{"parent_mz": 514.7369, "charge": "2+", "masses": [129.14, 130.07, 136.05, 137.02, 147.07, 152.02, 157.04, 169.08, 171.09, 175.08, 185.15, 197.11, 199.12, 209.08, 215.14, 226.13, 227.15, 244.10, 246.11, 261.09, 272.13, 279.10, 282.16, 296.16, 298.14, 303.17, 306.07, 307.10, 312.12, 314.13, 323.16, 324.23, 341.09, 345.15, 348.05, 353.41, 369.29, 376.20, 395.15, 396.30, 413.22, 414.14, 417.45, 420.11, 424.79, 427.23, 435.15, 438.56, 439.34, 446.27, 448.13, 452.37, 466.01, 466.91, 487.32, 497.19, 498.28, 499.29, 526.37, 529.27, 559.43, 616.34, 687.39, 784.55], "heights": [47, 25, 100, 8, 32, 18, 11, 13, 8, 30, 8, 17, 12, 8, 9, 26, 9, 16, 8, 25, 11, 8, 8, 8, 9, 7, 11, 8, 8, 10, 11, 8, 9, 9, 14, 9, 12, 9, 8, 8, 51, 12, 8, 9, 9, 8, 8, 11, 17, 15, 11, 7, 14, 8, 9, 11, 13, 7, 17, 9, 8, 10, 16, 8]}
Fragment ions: 147.07 [y1] | 314.13 [y2] | 413.22 [y3] | 244.10 [b2] | 529.27 [b4] | 616.34 [b5] | 129.14 [y1-H2O] | 296.16 [y2-H2O] | 395.15 [y3-H2O] | 687.39 [y6-H3PO4] | 226.13 [b2-H2O] | 784.55 [b7-H3PO4] | 466.01 [prec-H3PO4^2]
Best match: KDK(ac)DSVS(ph)K
Confidence: good, 95%
Close rivals: none close
Modifications: acetylation on K3 and phosphorylation on S7; Molecular formula: C39H70N11O19P; Calculated mass: 1027.4587 Da; Mass error: +0.5 ppm; Cleavages seen: 5 of 7; Observed mass: 1027.459 Da

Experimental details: Biological source: Mus musculus. MS instrument: Orbitrap Fusion Lumos. Fragment m/z values are accurate only to about 0.5.